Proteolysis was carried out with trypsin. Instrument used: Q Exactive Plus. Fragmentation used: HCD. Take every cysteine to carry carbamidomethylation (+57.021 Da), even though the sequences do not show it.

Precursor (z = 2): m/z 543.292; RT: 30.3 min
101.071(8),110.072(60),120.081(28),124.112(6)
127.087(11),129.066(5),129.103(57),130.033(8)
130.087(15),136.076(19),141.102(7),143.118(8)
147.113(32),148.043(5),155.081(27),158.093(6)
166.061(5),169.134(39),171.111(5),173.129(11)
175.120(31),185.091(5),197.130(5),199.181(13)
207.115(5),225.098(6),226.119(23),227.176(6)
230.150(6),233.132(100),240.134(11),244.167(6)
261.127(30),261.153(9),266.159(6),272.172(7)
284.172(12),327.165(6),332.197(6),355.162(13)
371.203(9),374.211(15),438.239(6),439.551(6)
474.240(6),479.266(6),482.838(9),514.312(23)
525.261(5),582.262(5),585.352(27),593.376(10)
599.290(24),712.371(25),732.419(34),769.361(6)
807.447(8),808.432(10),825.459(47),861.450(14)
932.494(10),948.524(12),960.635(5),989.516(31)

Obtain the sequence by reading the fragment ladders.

The precursor appears at m/z 543.292 with charge 2+; its neutral mass is 1084.569 Da.

The y series is read from the C-terminus and starts from water plus a proton (19.018):
y1 147.113: +128.095 = K
y2 284.172: +137.059 = H
y3 371.203: +87.031 = S
y5 599.290: +228.087 = a gap that fits M + P, or N + N (order open)
y6 712.371: +113.081 = L/I
y7 825.459: +113.088 = L/I
End of the y ladder to MH+: 260.12 = a gap that fits L/I + M(+15.99), or P + Y (order open)

b ions read from the N-terminal end; the starting point is a proton (1.007):
b2 261.127: +260.120 = a gap that fits L/I + M(+15.99), or P + Y (order open)
b3 374.211: +113.084 = L/I

These steps get as far as [gap 260.120]LL[gap 228.087]SHK, leaving the gaps open. Any L could be I.

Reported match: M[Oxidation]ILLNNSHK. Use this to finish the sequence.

260.120 = M[Oxidation]I (calculated 260.119)
228.087 = NN (calculated 228.086)
Its calculated mass is 1084.570 Da, and the precursor gives 1084.569.

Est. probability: 99%
Fragment assignments:
* 233.13 = a2
* 110.07 = imm. H
* 129.10 = y1-H2O
* 825.46 = y7
* 147.11 = y1
* 261.13 = b2
* 712.37 = y6
* 599.29 = y5
* 374.21 = b3
* 130.09 = y1-NH3
* 284.17 = y2
* 808.43 = y7-NH3
* 371.20 = y3
* 807.45 = y7-H2O
* 266.16 = y2-H2O
* 582.26 = y5-NH3
* 197.13 = b2-CH4SO